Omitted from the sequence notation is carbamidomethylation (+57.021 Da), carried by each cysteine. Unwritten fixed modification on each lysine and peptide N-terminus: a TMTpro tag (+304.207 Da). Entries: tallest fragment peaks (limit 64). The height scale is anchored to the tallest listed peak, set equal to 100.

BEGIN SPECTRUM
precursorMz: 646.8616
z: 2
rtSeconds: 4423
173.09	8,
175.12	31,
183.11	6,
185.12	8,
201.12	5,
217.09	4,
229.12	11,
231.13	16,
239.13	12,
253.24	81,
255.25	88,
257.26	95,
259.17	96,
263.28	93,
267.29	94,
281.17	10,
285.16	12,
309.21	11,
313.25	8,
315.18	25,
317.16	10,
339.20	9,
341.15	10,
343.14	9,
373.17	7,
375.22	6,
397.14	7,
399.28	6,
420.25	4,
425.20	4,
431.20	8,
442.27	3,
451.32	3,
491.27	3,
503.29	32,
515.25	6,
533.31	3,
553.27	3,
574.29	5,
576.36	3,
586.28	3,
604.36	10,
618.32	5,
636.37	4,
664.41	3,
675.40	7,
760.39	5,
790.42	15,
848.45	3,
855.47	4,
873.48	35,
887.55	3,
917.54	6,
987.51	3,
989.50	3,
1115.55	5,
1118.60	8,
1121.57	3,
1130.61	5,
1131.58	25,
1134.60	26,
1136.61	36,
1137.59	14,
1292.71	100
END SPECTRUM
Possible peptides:
- DLAADTNIR 90%
PTMs: only the fixed ones
Formula: C48[13C]7H94N14[15N]2O19
Explained intensity: 22%
Measured neutral mass: 1291.709 Da
Residues the ladder does not order: T6-I8
Assignments: y1 175.12; y4 503.29; y5 618.32; y7 760.39; y8 873.48; b3 604.36; b4 675.40; b5 790.42; b8 1118.60; y8-H2O 855.47; b7-H2O 987.51; a3 576.36; precursor 1292.71

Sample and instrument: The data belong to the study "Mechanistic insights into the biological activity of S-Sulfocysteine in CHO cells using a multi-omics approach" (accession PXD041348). Species sampled: Cricetulus griseus. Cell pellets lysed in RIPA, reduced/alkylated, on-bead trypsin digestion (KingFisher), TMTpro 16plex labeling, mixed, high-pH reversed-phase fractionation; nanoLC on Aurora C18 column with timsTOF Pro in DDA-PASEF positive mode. Conditions of this sample: run type: fraction series; strain: CHO-K1 GS; material: cells; extract: tryptic peptides, high pH reversed-phase fraction; fraction: fraction 1. The enzyme used for digestion was trypsin. Which instrument? timsTOF Pro.